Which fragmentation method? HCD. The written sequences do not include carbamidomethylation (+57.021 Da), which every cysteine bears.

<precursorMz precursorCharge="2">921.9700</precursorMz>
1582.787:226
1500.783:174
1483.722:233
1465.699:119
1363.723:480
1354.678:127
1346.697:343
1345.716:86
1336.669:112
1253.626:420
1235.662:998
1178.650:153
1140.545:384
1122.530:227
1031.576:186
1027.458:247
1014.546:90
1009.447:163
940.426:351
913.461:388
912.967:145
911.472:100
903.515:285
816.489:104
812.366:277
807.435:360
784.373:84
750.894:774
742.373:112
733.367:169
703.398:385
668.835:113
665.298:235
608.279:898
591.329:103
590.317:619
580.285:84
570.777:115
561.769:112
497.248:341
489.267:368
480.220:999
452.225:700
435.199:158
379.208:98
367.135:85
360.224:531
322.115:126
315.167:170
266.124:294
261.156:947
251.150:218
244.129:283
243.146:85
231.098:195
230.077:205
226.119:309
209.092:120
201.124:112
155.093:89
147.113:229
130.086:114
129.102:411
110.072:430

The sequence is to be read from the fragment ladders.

From precursor m/z 921.9700 and charge 2+, the neutral mass comes to 1841.925 Da.

y series, C-terminal end first, starting from the mass of water plus a proton (19.018):
y1 147.113: +128.095 = K
y2 261.156: +114.043 = N
y3 360.224: +99.068 = V
y4 489.267: +129.043 = E
y5 590.317: +101.050 = T
y6 703.398: +113.081 = L/I
y7 816.489: +113.091 = L/I
y8 903.515: +87.026 = S
y9 1031.576: +128.061 = Q
y10 1178.650: +147.074 = F
y11 1235.662: +57.012 = G
y12 1363.723: +128.061 = Q
y13 1500.783: +137.060 = H
Last y ion to whole peptide (MH+): 342.15 = an unread stretch

The b series is read from the N-terminus and starts from a proton (1.007):
b? 230.077: +229.070 = a gap consistent with D + N
b? 480.220: +250.143 = a gap consistent with H + L/I
b? 608.279: +128.059 = Q
b? 665.298: +57.019 = G
b? 812.366: +147.068 = F
b? 940.426: +128.060 = Q
b? 1027.458: +87.032 = S
b? 1140.545: +113.087 = L/I
b? 1253.626: +113.081 = L/I
b? 1354.678: +101.052 = T
b? 1483.722: +129.044 = E
b? 1582.787: +99.065 = V
From the last b ion up to MH+ less water: 242.14 = a gap consistent with E + L/I, or K + N

From b 230.077, y 1500.783 and the neutral mass: 113.08 = L/I

From these steps alone: <229.070>LHQGFQSLLTEVNK. Leu and Ile weigh the same, so both are written L.

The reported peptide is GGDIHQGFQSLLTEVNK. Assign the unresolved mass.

Gap 229.070 -> GGD (229.070)
Whole peptide: calculated 1841.927 Da, measured 1841.925.

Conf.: confident, 99%
Fragment assignments:
110.07  H immonium
129.10  y1-H2O
130.09  y1-NH3
147.11  y1
201.12  internal-SL
230.08  b3
231.10  internal-TE
243.15  y2-H2O
244.13  y2-NH3
251.15  internal-IH
261.16  y2
266.12  internal-HQ
360.22  y3
379.21  internal-IHQ
452.23  a5
480.22  b5
489.27  y4
561.77  b11-H2O++
570.78  b11++
580.29  a6
590.32  y5
608.28  b6
665.30  b7
668.84  b13-H2O++
703.40  y6
750.89  y13++
784.37  a8
807.44  y14++
812.37  b8
816.49  y7
903.52  y8
912.97  precursor-H2O++
913.46  precursor-NH3++
940.43  b9
1009.45  b10-H2O
1014.55  y9-NH3
1027.46  b10
1031.58  y9
1122.53  b11-H2O
1140.55  b11
1178.65  y10
1235.66  y11
1253.63  b12
1336.67  b13-H2O
1345.72  y12-H2O
1346.70  y12-NH3
1354.68  b13
1363.72  y12
1465.70  b14-H2O
1483.72  b14
1500.78  y13
1582.79  b15